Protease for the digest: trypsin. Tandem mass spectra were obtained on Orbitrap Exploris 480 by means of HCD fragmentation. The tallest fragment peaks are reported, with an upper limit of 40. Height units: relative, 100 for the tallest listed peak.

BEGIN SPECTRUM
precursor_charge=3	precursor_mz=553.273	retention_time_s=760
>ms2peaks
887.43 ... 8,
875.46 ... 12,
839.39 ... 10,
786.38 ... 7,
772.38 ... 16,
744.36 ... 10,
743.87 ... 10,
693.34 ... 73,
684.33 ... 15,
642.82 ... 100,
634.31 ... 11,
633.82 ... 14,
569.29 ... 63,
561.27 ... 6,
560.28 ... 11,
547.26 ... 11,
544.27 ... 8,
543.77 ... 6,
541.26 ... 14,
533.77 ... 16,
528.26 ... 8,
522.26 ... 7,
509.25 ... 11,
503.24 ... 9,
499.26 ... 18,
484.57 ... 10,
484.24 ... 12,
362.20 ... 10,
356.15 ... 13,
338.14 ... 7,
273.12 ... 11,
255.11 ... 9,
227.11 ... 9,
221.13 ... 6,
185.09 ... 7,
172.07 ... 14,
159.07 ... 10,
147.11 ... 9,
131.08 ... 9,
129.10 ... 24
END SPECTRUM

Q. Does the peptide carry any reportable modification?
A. No, none.

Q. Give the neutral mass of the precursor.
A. A neutral mass of 1656.797 Da follows from (m/z − 1.00728) × 3.

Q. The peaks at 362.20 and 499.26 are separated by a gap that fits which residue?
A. Here the gap is 137.06, a match for histidine (H) with its residue mass of 137.06.

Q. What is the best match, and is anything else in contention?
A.
#1 GGGTTFAARPQDHSQK [99%]

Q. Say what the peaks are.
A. 129.10 [y1-H2O+] | 131.08 [int GT-CO] | 147.11 [y1+] | 159.07 [int GT] | 172.07 [b3+] | 255.11 [b4-H2O+] | 273.12 [b4+] | 356.15 [b5-H2O+] | 362.20 [y3+] | 499.26 [y4+] | 533.77 [y9++] | 547.26 [prec-H2O+++] | 560.28 [y10-H2O++] | 569.29 [y10++] | 633.82 [y11-H2O++] | 634.31 [y11-NH3++] | 642.82 [y11++] | 684.33 [y12-H2O++] | 693.34 [y12++] | 743.87 [y13++] | 772.38 [y14++] | 839.39 [y7+]

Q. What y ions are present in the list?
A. y1, y3, y4, y7, y9, y10, y11, y12, y13 and y14.